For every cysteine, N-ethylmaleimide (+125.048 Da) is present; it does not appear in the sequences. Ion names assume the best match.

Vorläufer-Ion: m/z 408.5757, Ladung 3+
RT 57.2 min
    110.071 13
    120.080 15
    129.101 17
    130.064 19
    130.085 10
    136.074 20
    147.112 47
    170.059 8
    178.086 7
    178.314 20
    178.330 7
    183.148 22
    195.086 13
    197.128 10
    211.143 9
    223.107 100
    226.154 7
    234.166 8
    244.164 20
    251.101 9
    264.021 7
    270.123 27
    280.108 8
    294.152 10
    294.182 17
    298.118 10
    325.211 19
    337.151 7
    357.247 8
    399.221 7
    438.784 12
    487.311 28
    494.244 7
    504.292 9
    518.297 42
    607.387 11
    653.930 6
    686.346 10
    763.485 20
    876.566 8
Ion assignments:
y1	147.112
y2	244.164
y3	357.247
y5	607.387
y7	763.485
y8	876.566
y8 2+	438.784
y9 2+	487.311
y9 3+	325.211
b2	251.101
y1-H2O	129.101
y1-NH3	130.085
y2-H2O	226.154
a2	223.107
internal PL-CO	183.148
internal PL	211.143
internal PLGVH	504.292
immonium H	110.071
immonium Y	136.074
Best hit: SYPLGVHILPK [0.99]
Modifications: none; Chemical formula: C59H94N14O14; Monoisotopic mass: 1222.7074 Da; Explained intensity: 59%; Backbone bonds with an ion: 7 of 10; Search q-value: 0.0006; Order not fixed by the main ion series: S1-Y2, G5-V6, H7-I8

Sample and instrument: The study covers Yarrowia lipolytica and Rhodotorula toruloides. Sample details: strain: IFO0880; material: cells; method: label-free data-dependent acquisition, Orbitrap Fusion Lumos. The sample was digested using trypsin. Ions fragmented via HCD.